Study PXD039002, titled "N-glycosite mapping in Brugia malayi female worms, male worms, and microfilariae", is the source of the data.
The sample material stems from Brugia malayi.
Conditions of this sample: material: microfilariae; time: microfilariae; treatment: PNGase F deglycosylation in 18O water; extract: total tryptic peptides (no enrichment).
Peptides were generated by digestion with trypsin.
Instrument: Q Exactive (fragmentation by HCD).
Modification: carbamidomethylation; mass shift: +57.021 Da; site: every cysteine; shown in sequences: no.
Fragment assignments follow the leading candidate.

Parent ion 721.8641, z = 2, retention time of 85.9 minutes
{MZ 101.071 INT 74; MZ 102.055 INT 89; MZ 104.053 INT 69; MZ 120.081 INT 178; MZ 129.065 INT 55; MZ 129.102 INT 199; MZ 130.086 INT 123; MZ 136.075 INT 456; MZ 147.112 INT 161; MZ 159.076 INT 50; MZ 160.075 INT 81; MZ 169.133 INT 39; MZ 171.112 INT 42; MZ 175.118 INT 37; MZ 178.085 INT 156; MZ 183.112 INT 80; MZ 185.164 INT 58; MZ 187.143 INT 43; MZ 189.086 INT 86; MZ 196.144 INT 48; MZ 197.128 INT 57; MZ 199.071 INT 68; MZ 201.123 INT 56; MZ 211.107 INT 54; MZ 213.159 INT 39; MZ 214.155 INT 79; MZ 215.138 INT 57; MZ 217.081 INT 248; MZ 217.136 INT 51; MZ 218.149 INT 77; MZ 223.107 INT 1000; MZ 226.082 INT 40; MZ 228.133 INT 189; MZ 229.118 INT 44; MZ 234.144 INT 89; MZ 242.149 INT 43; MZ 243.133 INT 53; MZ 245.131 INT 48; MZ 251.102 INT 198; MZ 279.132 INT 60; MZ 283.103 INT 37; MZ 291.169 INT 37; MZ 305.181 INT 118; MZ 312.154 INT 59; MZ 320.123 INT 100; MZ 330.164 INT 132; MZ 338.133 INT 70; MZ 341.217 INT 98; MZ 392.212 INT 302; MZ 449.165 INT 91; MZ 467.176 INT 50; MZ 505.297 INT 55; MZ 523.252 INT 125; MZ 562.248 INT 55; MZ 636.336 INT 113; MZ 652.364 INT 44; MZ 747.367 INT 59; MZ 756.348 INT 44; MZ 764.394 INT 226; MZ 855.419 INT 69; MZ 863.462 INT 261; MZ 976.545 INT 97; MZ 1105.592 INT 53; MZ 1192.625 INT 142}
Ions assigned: 147.112 (y1+ +K), 218.149 (y2+ +A), 305.181 (y3+ +S), 392.212 (y4+ +S), 523.252 (y5+ +M), 636.336 (y6+ +I), 764.394 (y7+ +Q), 863.462 (y8+ +V), 976.545 (y9+ +L), 1105.592 (y10+ +E), 1192.625 (y11+ +S), 251.102 (b2+ +SY), 338.133 (b3+ +S), 467.176 (b4+ +E), 129.102 (y1-H2O+), 130.086 (y1-NH3+), 201.123 (y2-NH3+), 747.367 (y7-NH3+), 320.123 (b3-H2O+), 449.165 (b4-H2O+), 562.248 (b5-H2O+), 223.107 (a2+), 159.076 (int SA), 185.164 (int LV-CO), 189.086 (int SE-CO), 199.071 (int SE-H2O), 213.159 (int LV), 214.155 (int QI-CO), 215.138 (int EL-CO), 217.081 (int SE), 217.136 (int IM-CO), 228.133 (int VQ), 242.149 (int QI), 243.133 (int EL), 245.131 (int IM), 312.154 (int SEL-H2O), 330.164 (int SEL), 341.217 (int LVQ), 101.071 (imm(Q)), 102.055 (imm(E)), 104.053 (imm(M)), 136.075 (imm(Y))
First choice: SYSELVQIMSSAK
Probability correct: 99%
Elemental formula: C62H103N15O22S; Theoretical neutral mass: 1441.7123 Da; Precursor error: +0.9 ppm; Matched intensity: 80%; Bond coverage: 11 of 12; Neutral mass: 1441.714 Da; Residues the ladder does not order: S1-Y2
Likely interfering peptide: LGEDNINVVEGNEQFISASK [z=3] - 171.112 (b2+), 234.144 (y2+), 505.297 (y5+), 652.364 (y6+), 756.348 (b7+), 855.419 (b8+)